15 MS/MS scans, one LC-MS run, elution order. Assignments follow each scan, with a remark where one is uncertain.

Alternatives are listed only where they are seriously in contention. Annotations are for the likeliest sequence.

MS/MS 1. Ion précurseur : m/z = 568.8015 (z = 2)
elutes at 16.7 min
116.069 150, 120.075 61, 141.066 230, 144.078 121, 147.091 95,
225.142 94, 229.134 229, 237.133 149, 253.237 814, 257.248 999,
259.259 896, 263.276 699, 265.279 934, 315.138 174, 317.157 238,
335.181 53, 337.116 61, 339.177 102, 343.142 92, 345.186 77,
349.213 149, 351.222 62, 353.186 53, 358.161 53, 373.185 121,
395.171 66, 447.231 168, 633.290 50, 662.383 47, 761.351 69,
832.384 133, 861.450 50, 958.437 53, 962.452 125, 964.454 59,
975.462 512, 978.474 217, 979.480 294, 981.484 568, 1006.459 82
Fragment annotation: {"y7++": 317.157, "y4-NH3": 373.185, "y5": 447.231, "y7": 633.290, "y9": 761.351, "b8": 861.450}
ID: (tmtpro)-AGAGEGGGTR [90%]
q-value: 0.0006 | Protein match: Very-long-chain (3R)-3-hydroxyacyl-CoA dehydratase (Hacd2, A0A8C2L9Y9) | Precursor neutral mass: 1135.588 Da

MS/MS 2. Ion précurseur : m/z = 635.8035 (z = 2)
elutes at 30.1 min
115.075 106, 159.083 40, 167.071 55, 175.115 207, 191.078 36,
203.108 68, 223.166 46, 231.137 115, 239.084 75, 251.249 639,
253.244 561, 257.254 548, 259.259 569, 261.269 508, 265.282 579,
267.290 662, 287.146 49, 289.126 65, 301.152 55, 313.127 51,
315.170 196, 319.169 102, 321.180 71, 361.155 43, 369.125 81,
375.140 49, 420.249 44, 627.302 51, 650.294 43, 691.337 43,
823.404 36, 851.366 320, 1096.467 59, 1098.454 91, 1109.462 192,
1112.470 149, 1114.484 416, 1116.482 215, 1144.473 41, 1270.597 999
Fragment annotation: {"y3": 319.169, "b1": 420.249, "p-NH3++": 627.302, "b4-H2O": 691.337, "b5": 823.404, "y8": 851.366, "p": 1270.597}
ID: (tmtpro)-DMASNEGSR [90%]
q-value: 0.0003 | Precursor neutral mass: 1269.592 Da

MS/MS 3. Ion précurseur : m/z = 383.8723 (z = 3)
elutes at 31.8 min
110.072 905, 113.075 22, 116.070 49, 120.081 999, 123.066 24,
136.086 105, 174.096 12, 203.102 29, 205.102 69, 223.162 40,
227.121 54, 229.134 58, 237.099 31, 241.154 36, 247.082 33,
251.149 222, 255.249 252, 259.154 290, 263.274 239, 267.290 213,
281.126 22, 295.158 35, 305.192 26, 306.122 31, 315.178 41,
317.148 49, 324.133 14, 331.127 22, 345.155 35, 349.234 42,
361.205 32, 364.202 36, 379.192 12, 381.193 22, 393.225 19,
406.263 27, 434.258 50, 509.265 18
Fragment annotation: {"Imm-H": 110.072, "Imm-F": 120.081, "int(AHD)": 324.133, "b4++": 379.192, "y3": 393.225, "a1": 406.263, "b1": 434.258}
ID: (tmtpro)-EAHDAFR [60%] or anything else [40%]
Precursor neutral mass: 1148.595 Da

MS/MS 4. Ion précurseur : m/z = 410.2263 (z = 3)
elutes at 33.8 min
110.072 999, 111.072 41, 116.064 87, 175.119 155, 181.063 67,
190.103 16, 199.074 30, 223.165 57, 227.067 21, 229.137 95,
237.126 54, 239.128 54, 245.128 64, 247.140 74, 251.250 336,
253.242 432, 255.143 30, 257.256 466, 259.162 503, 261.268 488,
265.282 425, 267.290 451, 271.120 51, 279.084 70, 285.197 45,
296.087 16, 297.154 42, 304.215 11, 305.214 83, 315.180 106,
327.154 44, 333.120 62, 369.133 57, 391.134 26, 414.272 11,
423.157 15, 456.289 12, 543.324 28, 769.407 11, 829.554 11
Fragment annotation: {"Imm-H": 110.072, "y1": 175.119, "y2-NH3": 255.143, "cleaved tag": 305.214, "a1": 414.272, "y4": 456.289, "y5": 543.324}
ID: (tmtpro)-HEDSAIPR [90%]
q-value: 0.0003 | Precursor neutral mass: 1227.657 Da

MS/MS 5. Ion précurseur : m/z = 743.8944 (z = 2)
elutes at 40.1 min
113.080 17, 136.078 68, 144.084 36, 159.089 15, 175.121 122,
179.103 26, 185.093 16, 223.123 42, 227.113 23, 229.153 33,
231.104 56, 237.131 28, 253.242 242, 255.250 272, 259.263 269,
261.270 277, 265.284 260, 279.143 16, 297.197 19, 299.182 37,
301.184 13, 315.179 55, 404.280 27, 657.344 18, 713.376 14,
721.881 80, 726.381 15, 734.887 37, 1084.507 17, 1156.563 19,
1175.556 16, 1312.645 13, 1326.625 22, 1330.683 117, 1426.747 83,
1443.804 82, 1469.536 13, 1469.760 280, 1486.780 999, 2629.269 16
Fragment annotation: {"Imm-Y": 136.078, "y1": 175.121, "b1": 404.280, "p-H2O++": 734.887, "b7": 1156.563, "b8": 1312.645, "p": 1486.780}
ID: (tmtpro)-VYTEEETRR [90%]
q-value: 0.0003 | Precursor neutral mass: 1485.774 Da

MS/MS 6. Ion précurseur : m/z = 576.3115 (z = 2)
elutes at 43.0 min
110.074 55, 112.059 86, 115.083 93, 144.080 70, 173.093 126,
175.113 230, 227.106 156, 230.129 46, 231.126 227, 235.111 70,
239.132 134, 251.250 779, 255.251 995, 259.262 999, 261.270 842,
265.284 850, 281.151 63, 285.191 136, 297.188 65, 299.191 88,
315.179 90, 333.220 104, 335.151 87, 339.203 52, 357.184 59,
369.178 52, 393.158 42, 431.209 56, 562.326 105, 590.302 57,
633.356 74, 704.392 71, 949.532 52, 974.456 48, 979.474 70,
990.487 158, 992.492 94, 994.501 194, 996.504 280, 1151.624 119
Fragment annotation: {"y2": 335.151, "y3-NH3": 431.209, "b3": 633.356, "b4": 704.392, "p": 1151.624}
ID: (tmtpro)-QEAALC(cam)R [90%]
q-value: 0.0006 | Precursor neutral mass: 1150.608 Da

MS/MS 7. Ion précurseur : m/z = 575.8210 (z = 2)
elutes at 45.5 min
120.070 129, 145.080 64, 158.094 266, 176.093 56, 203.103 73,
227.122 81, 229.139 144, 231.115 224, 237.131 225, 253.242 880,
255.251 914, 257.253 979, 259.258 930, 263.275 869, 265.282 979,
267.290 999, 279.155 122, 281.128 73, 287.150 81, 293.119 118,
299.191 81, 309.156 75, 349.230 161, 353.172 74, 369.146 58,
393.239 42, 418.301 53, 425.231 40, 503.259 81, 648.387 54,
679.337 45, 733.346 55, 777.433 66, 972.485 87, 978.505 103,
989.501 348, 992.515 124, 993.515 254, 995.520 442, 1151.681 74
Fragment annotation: {"y1-NH3": 158.094, "b1": 418.301, "y4": 503.259, "b3": 648.387, "y6": 733.346, "b4": 777.433}
ID: (tmtpro)-LTEEQAR [70%] or (tmtpro)-ITEEQAR [20%]
Precursor neutral mass: 1149.627 Da

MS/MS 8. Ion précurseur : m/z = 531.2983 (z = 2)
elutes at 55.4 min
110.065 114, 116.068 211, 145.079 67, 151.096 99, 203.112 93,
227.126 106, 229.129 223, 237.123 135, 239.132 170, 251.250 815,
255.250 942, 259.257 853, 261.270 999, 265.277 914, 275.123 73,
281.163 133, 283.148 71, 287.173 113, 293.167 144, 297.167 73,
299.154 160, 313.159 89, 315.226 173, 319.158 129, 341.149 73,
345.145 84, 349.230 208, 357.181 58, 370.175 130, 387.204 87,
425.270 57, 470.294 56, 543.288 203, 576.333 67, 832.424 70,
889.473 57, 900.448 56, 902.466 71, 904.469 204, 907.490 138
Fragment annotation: {"y3-NH3": 370.175, "y3": 387.204, "y5": 543.288, "b3": 576.333}
ID: (tmtpro)-VDGVPDR [90%]
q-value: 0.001 | Precursor neutral mass: 1060.582 Da

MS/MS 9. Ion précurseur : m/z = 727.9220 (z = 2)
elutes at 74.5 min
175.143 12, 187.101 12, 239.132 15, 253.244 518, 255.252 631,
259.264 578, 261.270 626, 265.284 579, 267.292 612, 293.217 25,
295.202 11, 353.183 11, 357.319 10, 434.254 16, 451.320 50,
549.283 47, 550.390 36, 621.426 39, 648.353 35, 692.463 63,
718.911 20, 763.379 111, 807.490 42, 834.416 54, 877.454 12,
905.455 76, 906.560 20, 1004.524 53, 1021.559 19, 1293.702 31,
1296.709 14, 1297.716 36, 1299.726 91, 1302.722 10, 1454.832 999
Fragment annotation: {"b1": 434.254, "y1": 451.320, "b2": 549.283, "y2": 550.390, "y3": 621.426, "b3": 648.353, "y4": 692.463, "p-H2O++": 718.911, "b4": 763.379, "y5": 807.490, "b5": 834.416, "a6": 877.454, "b6": 905.455, "y6": 906.560, "b7": 1004.524, "p": 1454.832}
ID: (tmtpro)-EDVDAAVK(tmtpro) [90%]
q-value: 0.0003 | Precursor neutral mass: 1453.829 Da

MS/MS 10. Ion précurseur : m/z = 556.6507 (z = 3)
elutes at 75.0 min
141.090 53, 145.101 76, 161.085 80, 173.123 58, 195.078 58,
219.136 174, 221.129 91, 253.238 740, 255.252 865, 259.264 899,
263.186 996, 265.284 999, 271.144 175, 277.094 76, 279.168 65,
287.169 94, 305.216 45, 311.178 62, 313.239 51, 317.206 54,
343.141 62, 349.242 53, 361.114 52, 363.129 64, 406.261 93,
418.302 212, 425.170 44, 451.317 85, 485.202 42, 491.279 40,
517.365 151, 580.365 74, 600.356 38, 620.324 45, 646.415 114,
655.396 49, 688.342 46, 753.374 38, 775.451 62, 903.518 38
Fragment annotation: {"cleaved tag": 305.216, "b1": 418.302, "y1": 451.317, "b2": 517.365, "y2": 580.365, "b3": 646.415, "b4": 775.451, "b5": 903.518}
ID: (tmtpro)-LVEEQNAEK(tmtpro) [90%]
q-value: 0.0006 | Precursor neutral mass: 1666.930 Da

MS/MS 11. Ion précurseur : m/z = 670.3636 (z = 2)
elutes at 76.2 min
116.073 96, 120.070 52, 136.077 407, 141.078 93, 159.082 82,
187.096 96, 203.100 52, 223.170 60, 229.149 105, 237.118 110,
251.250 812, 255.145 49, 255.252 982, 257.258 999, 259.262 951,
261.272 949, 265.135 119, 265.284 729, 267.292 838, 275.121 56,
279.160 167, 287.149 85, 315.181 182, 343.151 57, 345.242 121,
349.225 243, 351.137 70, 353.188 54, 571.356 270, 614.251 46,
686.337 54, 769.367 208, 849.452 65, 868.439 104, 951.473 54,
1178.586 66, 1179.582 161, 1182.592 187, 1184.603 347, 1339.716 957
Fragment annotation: {"Imm-Y": 136.077, "y2-NH3": 255.145, "y5": 571.356, "b4": 769.367, "y7": 849.452, "b5": 868.439, "b6-H2O": 951.473, "p": 1339.716}
ID: (tmtpro)-GEYDVTVPR [90%]
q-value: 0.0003 | Precursor neutral mass: 1338.713 Da

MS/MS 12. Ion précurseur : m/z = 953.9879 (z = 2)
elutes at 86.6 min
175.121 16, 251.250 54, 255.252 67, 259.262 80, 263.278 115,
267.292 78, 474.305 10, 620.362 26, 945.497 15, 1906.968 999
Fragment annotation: {"y1": 175.121, "y4": 474.305, "b3": 620.362, "p": 1906.968}
ID: (tmtpro)-DSLPQENTEDLSVR [60%] or anything else [40%]
Precursor neutral mass: 1905.961 Da

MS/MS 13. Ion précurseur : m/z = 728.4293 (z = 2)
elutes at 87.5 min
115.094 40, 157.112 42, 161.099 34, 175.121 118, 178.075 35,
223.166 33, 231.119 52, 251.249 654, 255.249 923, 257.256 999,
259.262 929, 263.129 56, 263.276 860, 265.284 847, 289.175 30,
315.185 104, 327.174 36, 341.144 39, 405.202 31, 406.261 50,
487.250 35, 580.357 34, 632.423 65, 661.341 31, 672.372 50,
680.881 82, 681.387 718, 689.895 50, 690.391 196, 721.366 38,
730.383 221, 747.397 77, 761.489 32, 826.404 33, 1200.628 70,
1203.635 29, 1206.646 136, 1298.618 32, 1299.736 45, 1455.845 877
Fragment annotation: {"b1": 406.261, "y2": 580.357, "b3": 632.423}
ID: (tmtpro)-TILEDEK(tmtpro) [90%]
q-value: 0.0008 | Precursor neutral mass: 1454.844 Da

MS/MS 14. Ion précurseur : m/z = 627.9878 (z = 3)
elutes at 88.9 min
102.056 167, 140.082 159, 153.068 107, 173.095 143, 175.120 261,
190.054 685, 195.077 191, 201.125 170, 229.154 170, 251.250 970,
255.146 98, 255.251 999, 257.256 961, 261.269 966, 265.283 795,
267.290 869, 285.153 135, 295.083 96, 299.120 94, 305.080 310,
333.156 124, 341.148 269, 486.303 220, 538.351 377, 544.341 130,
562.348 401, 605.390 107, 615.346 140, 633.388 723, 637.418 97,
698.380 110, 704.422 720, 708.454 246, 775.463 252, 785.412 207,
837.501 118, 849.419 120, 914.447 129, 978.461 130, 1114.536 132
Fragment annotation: {"Imm-E": 102.056, "y1": 175.120, "y2-NH3": 255.146, "y4": 486.303, "b3-H2O": 544.341, "b3": 562.348, "a4": 605.390, "y5": 615.346, "b4": 633.388, "y6-CH4SO": 698.380, "b5": 704.422, "b6": 775.463, "y7-CH4SO": 785.412, "y7": 849.419, "y8": 978.461, "y10-CH4SO": 1114.536}
ID: (tmtpro)-LGSAAAEESM(ox)ETLPR [99%]
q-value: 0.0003 | Protein match: Nucleolar RNA helicase 2 (LOC100774208, A0A8C2MB35) | Precursor neutral mass: 1880.942 Da

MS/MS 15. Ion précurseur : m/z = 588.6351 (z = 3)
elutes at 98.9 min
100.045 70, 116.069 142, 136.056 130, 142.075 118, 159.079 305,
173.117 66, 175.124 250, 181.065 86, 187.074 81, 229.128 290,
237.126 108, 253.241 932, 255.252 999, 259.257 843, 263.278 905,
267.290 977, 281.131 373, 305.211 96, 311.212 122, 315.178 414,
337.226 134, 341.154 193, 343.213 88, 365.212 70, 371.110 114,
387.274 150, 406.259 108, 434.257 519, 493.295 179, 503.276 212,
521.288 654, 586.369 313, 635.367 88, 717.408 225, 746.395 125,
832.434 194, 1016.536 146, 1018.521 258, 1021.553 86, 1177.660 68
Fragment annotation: {"a1": 406.259, "b1": 434.257, "a2": 493.295, "b2-H2O": 503.276, "b2": 521.288, "y5": 586.369, "y6": 717.408, "b4": 746.395, "y7": 832.434}
ID: (tmtpro)-ESPQGEDMLNAIR [99%]
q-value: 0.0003 | Precursor neutral mass: 1762.883 Da

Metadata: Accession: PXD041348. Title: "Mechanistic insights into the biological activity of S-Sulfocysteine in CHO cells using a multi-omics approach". The sample comes from Cricetulus griseus. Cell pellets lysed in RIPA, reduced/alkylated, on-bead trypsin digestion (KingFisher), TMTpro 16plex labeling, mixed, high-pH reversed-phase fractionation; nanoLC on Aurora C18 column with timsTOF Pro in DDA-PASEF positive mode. Conditions of this sample: run type: fraction series; strain: CHO-K1 GS; material: cells; extract: tryptic peptides, high pH reversed-phase fraction; fraction: fraction 1. Digestion was done with trypsin. The mass spectrometer was timsTOF Pro.